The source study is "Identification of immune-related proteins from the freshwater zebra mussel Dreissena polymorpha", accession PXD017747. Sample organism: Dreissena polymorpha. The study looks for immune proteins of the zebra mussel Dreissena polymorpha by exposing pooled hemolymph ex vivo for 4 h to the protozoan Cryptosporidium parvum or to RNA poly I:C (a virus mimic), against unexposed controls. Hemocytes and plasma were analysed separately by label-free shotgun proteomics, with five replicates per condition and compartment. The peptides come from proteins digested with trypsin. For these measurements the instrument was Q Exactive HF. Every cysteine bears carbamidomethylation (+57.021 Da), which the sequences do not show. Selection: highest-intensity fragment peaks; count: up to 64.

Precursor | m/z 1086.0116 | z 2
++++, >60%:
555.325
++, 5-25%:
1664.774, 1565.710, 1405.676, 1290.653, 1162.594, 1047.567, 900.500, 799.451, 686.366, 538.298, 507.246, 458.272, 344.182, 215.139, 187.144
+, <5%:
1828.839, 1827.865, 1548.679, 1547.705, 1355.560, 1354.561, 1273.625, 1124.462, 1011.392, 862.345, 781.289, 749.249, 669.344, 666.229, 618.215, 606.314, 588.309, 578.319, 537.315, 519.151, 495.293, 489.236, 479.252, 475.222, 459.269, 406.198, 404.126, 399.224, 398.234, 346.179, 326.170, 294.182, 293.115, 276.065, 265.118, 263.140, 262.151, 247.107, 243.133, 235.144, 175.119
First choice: TLEYVCDQDFTLMPPVSR
Posterior probability: 99%
Also possible: -
Mass error: +0.5 ppm; Share of listed intensity explained: 92%; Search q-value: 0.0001; Organism: Dreissena polymorpha; Order not shown by the fragments: T1-L2, P15-V16
Annotation: 175.119 is y(1), 187.144 is a(2), 215.139 is b(2), 235.144 is YV-CO internal, 243.133 is LE internal, 262.151 is y(2), 263.140 is YV internal, 265.118 is EY-CO internal, 276.065 is CD internal, 293.115 is EY internal, 294.182 is PPV internal, 326.170 is b(3)-H2O, 344.182 is b(3), 346.179 is TLM internal, 404.126 is CDQ internal, 406.198 is LEY internal, 458.272 is y(4), 479.252 is a(4), 489.236 is b(4)-H2O, 507.246 is b(4), 519.151 is CDQD internal, 537.315 is y(5)-H2O, 538.298 is y(5)-NH3, 555.325 is y(5), 578.319 is a(5), 606.314 is b(5), 669.344 is y(6)-NH3, 686.366 is y(6), 799.451 is y(7), 900.500 is y(8), 1047.567 is y(9), 1124.462 is b(9), 1162.594 is y(10), 1273.625 is y(11)-NH3, 1290.653 is y(11), 1354.561 is b(11)-H2O, 1355.560 is b(11)-H2O M+1, 1405.676 is y(12), 1547.705 is y(13)-H2O, 1548.679 is y(13)-NH3, 1565.710 is y(13), 1664.774 is y(14)